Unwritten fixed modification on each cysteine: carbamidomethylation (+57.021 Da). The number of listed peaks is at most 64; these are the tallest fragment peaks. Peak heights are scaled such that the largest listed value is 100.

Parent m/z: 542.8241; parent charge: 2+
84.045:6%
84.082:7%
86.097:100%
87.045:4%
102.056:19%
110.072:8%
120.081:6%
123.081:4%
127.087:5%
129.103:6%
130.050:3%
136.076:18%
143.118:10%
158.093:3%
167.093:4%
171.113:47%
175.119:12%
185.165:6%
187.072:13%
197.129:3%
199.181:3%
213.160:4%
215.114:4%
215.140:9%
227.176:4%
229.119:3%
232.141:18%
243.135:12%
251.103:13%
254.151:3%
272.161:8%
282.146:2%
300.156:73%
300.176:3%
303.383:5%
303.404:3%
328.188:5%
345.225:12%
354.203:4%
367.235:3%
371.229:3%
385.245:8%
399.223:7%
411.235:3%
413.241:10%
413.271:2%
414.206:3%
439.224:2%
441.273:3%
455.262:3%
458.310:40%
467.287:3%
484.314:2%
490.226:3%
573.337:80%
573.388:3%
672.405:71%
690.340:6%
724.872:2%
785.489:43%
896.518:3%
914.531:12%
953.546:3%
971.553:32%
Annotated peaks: {"imm. E-H2O": 84.045, "imm. L/I": 86.097, "imm. E": 102.056, "a2": 143.118, "y1-NH3": 158.093, "b2": 171.113, "y1": 175.119, "LV-CO internal": 185.165, "GE internal": 187.072, "LI-CO internal": 199.181, "LV internal": 213.160, "y2-NH3": 215.114, "EL-CO internal": 215.140, "LI internal": 227.176, "DL internal": 229.119, "y2": 232.141, "EL internal": 243.135, "a3": 272.161, "b3-H2O": 282.146, "b3": 300.156, "LVD internal": 328.188, "y3": 345.225, "a4": 385.245, "GELV internal": 399.223, "b4": 413.241, "LVDL internal": 441.273, "y4": 458.310, "y5": 573.337, "y6": 672.405, "y7": 785.489, "y8-H2O": 896.518, "y8": 914.531, "y9-H2O": 953.546, "y9": 971.553}
Peptide candidates:
  LGELVDLIGR: 99%
Molecular formula: C48H85N13O15
Theoretical neutral mass: 1083.6288 Da
Intensity explained: 84%
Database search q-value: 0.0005
Neutral mass: 1083.634 Da
Stretches of unproven order: none

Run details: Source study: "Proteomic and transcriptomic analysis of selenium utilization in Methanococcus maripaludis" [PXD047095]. The sample was sourced from Methanococcus maripaludis. Conditions of this sample: strain: JJ (DSM 2067); genome: CP026606; material: cells; medium: McSe medium. Protease for the digest: trypsin. The mass spectrometer used was Q Exactive, with HCD as the fragmentation method.